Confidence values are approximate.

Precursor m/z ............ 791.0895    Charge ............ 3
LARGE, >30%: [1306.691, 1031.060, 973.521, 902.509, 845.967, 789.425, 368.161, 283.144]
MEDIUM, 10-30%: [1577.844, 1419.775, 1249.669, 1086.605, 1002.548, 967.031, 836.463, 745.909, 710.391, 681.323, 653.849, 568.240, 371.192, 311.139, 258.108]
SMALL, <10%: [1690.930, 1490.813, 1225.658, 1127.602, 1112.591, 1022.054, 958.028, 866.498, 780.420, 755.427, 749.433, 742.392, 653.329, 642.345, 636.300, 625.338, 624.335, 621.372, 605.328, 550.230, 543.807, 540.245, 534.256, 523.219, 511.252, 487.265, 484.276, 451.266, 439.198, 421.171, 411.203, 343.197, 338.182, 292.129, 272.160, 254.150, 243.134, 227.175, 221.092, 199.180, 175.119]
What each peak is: 175.119 is y(1) | 199.180 is int. II-CO | 221.092 is int. YG | 227.175 is int. II | 243.134 is int. EI | 254.150 is int. ISA-H2O | 258.108 is int. GAE | 272.160 is int. ISA | 283.144 is a(2) | 292.129 is int. YGA | 311.139 is b(2) | 338.182 is y(2) | 368.161 is b(3) | 371.192 is int. GAEI | 411.203 is a(4) | 421.171 is int. YGAE | 439.198 is b(4) | 451.266 is y(3) | 487.265 is y(8)^2 | 540.245 is a(5) | 543.807 is y(9)^2 | 550.230 is b(5)-H2O | 568.240 is b(5) | 621.372 is y(5) | 625.338 is y(10)^2 | 653.329 is a(6) | 653.849 is y(11)^2 | 681.323 is b(6) | 710.391 is y(12)^2 | 745.909 is y(13)^2 | 749.433 is y(6) | 780.420 is y(14)-H2O^2 | 789.425 is y(14)^2 | 836.463 is y(7) | 845.967 is y(15)^2 | 902.509 is y(16)^2 | 958.028 is y(17)-H2O^2 | 967.031 is y(17)^2 | 973.521 is y(8) | 1002.548 is y(18)^2 | 1022.054 is y(19)-H2O^2 | 1031.060 is y(19)^2 | 1086.605 is y(9) | 1112.591 is y(20)^2 | 1249.669 is y(10) | 1306.691 is y(11) | 1419.775 is y(12) | 1490.813 is y(13) | 1577.844 is y(14) | 1690.930 is y(15)
Peptide call: FYGAEIISALGYLHSQGIIYR
Probability correct: 99%
Lower-ranked matches: none found
Modifications: none
Calculated monoisotopic mass: 2370.2372 Da
Intensity explained: 93%
Order not shown by the fragments: G17-I18

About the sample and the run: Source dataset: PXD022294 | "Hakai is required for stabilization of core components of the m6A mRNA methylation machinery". The biological material was derived from Drosophila melanogaster. Experimental condition: strain: S2R+; material: cells; silac mix: Hakai knockdown (heavy) vs lacZ control knockdown (light), forward. Digestion protease: trypsin. Setup: Q Exactive Plus, HCD.